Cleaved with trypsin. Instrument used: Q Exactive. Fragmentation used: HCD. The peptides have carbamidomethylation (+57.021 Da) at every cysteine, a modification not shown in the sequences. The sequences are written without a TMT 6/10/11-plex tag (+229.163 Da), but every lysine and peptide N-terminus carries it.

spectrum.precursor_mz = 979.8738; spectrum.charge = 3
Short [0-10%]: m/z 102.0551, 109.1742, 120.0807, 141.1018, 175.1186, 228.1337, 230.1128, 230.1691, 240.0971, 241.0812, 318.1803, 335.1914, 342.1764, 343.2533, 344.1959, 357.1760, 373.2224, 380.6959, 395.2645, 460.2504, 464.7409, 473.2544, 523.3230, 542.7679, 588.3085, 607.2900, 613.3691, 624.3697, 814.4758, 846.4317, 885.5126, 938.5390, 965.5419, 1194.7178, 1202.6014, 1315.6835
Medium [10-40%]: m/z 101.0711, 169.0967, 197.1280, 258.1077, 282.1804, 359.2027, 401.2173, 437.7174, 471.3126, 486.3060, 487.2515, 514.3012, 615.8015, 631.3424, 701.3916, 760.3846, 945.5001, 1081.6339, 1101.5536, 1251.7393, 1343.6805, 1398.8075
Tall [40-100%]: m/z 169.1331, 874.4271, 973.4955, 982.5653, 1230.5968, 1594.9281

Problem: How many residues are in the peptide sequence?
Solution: Its length is 24 residues.

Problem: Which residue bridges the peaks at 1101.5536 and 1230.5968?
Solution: Difference 129.0432, in line with glutamate (E) (residue mass 129.0426).

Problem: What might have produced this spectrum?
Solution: LQCENVQEIPVFGIVPAIIQTPSR
Reliability: very strong, 99%

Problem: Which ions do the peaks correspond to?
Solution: 101.0711 immonium Q, 102.0551 immonium E, 120.0807 immonium F, 141.1018 internal-PA-28, 169.0967 internal-PA, 169.1331 internal-PV-28, 175.1186 y1, 197.1280 internal-PV, 228.1337 internal-VQ, 230.1128 internal-QT, 230.1691 whole tag, 240.0971 internal-QE-18, 258.1077 internal-QE, 282.1804 internal-PAI, 318.1803 internal-FGI, 342.1764 y3-17, 343.2533 b1, 344.1959 internal-PVF, 357.1760 internal-VQE, 359.2027 y3, 395.2645 internal-PAII, 401.2173 internal-PVFG, 460.2504 y4, 471.3126 b2, 514.3012 internal-PVFGI, 523.3230 internal-PAIIQ, 588.3085 y5, 613.3691 internal-PVFGIV, 624.3697 internal-PAIIQT, 631.3424 b3, 701.3916 y6, 760.3846 b4, 814.4758 y7, 846.4317 a5, 874.4271 b5, 885.5126 y8, 945.5001 a6, 965.5419 y9-17, 973.4955 b6, 982.5653 y9, 1081.6339 y10, 1101.5536 b7, 1194.7178 y11, 1202.6014 a8, 1230.5968 b8, 1251.7393 y12, 1315.6835 a9, 1343.6805 b9, 1398.8075 y13, 1594.9281 y15

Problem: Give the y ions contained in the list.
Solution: y1, y3, y4, y5, y6, y7, y8, y9, y10, y11, y12, y13 and y15.

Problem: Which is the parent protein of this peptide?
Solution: Disintegrin and metalloproteinase domain-containing protein 9 (ADAM9, Q13443), residues 573 to 596.

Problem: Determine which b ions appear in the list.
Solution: b1, b2, b3, b4, b5, b6, b7, b8 and b9.